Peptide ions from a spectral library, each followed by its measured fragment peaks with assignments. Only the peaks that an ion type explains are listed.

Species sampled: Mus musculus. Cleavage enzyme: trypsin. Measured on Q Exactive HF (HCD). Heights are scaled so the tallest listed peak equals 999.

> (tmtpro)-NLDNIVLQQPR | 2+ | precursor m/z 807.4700
967.57,999 y8
761.41,330 b4
874.50,307 b5
255.15,242 y2-NH3
973.57,236 b6
647.37,233 b3
419.26,230 b1
175.12,219 y1
272.17,204 y2
1082.60,172 y9
305.21,159 whole tag
1195.68,156 y10
798.96,139 precursor-NH3++
740.44,137 y6
641.37,120 y5
528.29,115 y4
1086.65,97 b7
950.54,92 y8-NH3
532.34,83 b2
853.53,81 y7
400.23,75 y3
846.50,71 a5
101.07,56 imm(Q)
504.35,54 a2
Posterior probability: 99%

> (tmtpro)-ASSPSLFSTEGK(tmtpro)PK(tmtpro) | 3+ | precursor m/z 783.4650
548.38,999 y2
550.32,331 b3
305.21,330 whole tag
734.40,252 b5
376.25,234 b1
847.49,209 b6
451.32,200 y1
463.28,161 b2
901.01,159 b12++
994.56,131 b7
120.08,109 imm(F)
1037.70,109 y4
716.39,107 b5-H2O
532.31,100 b3-H2O
519.35,91 y4++
900.04,79 y11++
677.92,70 y7++
819.49,70 a6
522.32,68 a3
1354.82,65 y7
1311.68,59 b10
348.26,58 a1
706.41,55 a5
720.43,52 internal TEGK(tmtpro)
1267.79,33 y6
490.33,33 internal GK(tmtpro)
777.46,32 precursor-H2O+++
829.48,29 b6-H2O
1501.89,29 y8
Posterior probability: 99%

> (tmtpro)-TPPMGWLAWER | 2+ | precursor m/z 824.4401
1242.61,999 y10
406.26,553 b1
175.12,505 y1
305.22,391 whole tag
378.27,251 a1
1145.56,224 y9
1225.59,224 y10-NH3
159.09,203 imm(W)
682.34,188 internal PPMGWL
788.43,138 b5
621.81,128 y10++
917.47,122 y7
561.28,115 y4
1048.51,108 y8
569.26,104 internal PPMGW
158.09,78 y1-NH3
974.51,48 b6
731.41,45 b4
383.18,45 internal PPMG
490.24,44 y3
1087.60,44 b7
860.45,41 y6
674.36,38 y5
258.12,36 internal AW
326.15,35 internal PPM
1158.63,33 b8
Posterior probability: 99%

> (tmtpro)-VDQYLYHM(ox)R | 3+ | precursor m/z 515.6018
136.08,999 imm(Y)
558.28,620 y4-CH4SO
647.37,620 b3
519.31,584 b2
671.36,335 y5-CH4SO
395.22,271 y3-CH4SO
404.28,263 b1
175.12,245 y1
110.07,200 imm(H)
810.43,166 b4
258.16,130 y2-CH4SO
305.21,113 whole tag
782.44,108 a4
619.38,107 a3
834.43,106 y6-CH4SO
622.28,97 y4
376.29,92 a1
459.21,90 y3
101.07,71 imm(Q)
158.09,64 y1-NH3
112.09,53 imm(R-NH3)
414.21,40 internal LYH
Posterior probability: 99%